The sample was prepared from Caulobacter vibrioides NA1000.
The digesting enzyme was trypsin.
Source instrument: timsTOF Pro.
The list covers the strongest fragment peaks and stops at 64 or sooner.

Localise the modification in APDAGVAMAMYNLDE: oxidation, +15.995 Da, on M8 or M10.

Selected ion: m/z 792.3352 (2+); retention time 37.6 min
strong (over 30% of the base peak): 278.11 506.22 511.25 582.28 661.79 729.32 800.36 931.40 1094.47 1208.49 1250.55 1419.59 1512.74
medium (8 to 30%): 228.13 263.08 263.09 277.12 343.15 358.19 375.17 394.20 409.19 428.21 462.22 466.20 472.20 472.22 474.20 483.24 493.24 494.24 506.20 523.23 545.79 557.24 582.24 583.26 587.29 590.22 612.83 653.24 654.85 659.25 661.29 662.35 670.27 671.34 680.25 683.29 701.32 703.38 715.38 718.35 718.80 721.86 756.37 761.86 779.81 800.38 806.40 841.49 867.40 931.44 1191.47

The location is M8: APDAGVAM[+15.9949]AMYNLDE. It is M8, and not M10, that fits b8+ at 729.32 and b9+ at 800.36.

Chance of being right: 0.98
Annotation: 263.09: y2+, 511.25: b6+, 582.28: b7+, 729.32: b8+, 800.36: b9+, 931.40: b10+, 1094.47: b11+, 1208.49: b12+, 472.20: y4-H2O+, 493.24: b6-H2O+, 867.40: b10-CH4SO+, 1191.47: b12-NH3+, 1419.59: b14-NH3+, 701.32: a8+, 228.13: int. AGV, 506.22: int. YNLD